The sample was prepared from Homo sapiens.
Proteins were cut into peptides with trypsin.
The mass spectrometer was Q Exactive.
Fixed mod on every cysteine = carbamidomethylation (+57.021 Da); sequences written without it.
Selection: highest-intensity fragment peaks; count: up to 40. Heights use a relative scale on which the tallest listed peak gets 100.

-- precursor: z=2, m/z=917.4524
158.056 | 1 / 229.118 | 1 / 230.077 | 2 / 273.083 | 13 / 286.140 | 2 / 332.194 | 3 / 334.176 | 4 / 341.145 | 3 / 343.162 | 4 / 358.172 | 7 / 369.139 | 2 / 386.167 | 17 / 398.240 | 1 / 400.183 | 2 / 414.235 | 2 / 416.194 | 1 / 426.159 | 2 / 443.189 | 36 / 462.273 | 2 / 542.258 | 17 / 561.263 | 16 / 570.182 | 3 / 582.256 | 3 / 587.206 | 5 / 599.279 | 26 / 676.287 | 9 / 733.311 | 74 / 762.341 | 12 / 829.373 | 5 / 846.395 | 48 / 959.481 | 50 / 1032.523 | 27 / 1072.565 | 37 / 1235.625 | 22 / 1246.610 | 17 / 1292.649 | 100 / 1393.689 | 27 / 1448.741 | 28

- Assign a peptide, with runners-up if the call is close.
  (carb)-NDLGVGYLLIGDNDNAK
Assignment confidence: 0.85
Other candidates: n/a

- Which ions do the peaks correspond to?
  332.194 [y3], 561.263 [y5], 676.287 [y6], 733.311 [y7], 846.395 [y8], 959.481 [y9], 1072.565 [y10], 1235.625 [y11], 1292.649 [y12], 1448.741 [y14], 158.056 [b1], 273.083 [b2], 386.167 [b3], 443.189 [b4], 542.258 [b5], 599.279 [b6], 762.341 [b7], 829.373 [y8-NH3], 369.139 [b3-NH3], 426.159 [b4-NH3], 582.256 [b6-NH3], 358.172 [a3], 229.118 [int DL], 230.077 [int DN], 286.140 [int DLG], 334.176 [int GYL], 400.183 [int IGDN]